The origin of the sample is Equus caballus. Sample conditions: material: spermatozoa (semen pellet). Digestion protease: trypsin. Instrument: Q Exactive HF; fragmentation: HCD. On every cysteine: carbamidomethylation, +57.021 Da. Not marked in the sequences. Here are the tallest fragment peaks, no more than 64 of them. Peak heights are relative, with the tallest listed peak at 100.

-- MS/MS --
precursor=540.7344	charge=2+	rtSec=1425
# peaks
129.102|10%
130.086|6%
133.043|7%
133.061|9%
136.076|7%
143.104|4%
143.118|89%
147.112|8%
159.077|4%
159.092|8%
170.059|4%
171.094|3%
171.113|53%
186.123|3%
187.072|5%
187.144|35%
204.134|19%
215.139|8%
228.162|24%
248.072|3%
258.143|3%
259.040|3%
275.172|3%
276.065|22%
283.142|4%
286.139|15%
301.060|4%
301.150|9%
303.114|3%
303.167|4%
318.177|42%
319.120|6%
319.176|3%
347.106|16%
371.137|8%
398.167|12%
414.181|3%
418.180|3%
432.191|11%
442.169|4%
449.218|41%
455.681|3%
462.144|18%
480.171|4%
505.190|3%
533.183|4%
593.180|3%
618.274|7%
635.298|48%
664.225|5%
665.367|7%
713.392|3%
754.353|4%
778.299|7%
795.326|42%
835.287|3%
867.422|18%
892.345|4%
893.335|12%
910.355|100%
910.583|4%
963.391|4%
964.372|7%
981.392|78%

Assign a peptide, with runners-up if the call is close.
VADCWMNGK [0.99]

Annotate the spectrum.
y7 910.355; a2 143.118; y8 981.392; b2 171.113; y5 635.298; y6 795.326; y3 318.177; y4 449.218; internal DC 276.065; y2 204.134; internal DCW 462.144; b3 286.139; y6 2+ 398.167; y7-NH3 893.335; y4-NH3 432.191; y1-H2O 129.102; y3-NH3 301.150; y1 147.112; imm(W) 159.092; y8-NH3 964.372; y5-NH3 618.274; y6-NH3 778.299; imm(C(cam)) 133.043; y1-NH3 130.086; internal AD 187.072; internal AD-CO 159.077; y7-H2O 892.345; internal ADCW 533.183; internal DC-CO 248.072; a3 258.143; y7 2+ 455.681; internal MNG 303.114; y2-H2O 186.123